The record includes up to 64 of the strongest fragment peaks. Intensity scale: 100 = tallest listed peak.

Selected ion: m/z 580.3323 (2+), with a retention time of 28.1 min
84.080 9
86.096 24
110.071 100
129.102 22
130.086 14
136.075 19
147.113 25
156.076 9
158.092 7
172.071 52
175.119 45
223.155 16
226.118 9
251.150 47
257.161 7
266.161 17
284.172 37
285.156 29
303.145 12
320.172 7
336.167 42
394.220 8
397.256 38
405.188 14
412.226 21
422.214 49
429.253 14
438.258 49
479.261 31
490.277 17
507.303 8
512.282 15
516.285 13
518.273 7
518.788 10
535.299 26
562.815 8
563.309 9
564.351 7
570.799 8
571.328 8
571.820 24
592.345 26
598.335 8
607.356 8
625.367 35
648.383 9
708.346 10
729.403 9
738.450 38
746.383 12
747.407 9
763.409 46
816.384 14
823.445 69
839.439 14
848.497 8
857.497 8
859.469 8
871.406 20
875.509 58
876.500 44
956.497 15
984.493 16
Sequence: NGIHIIDLHK [near certain, 99%]
Mods: none
Molecular formula: C52H86N16O14
Monoisotopic mass: 1158.6509 Da
Precursor mass error: -0.8 ppm
Intensity explained: 68%
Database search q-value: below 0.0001
Protein match: Small ribosomal subunit protein uS2 (rpsB, A0A2G9IGJ8)
Peak assignments:
147.113	y1
284.172	y2
397.256	y3
512.282	y4
625.367	y5
738.450	y6
875.509	y7
438.258	y7(2+)
172.071	b2
285.156	b3
422.214	b4
535.299	b5
648.383	b6
763.409	b7
876.500	b8
129.102	y1-H2O
130.086	y1-NH3
266.161	y2-H2O
607.356	y5-H2O
857.497	y7-H2O
429.253	y7-H2O(2+)
405.188	b4-NH3
518.273	b5-NH3
746.383	b7-NH3
859.469	b8-NH3
257.161	a3
394.220	a4
507.303	a5
848.497	a8
571.328	parent-H2O(2+)
571.820	parent-NH3(2+)
223.155	internal-IH-CO
251.150	internal-IH
479.261	internal-HIID
84.080	immonium K-NH3
86.096	immonium L/I
110.071	immonium H

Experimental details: The sample derives from Prevotella intermedia ATCC 25611 = DSM 20706. Cleaved with trypsin. Acquisition was done on Orbitrap Fusion Lumos.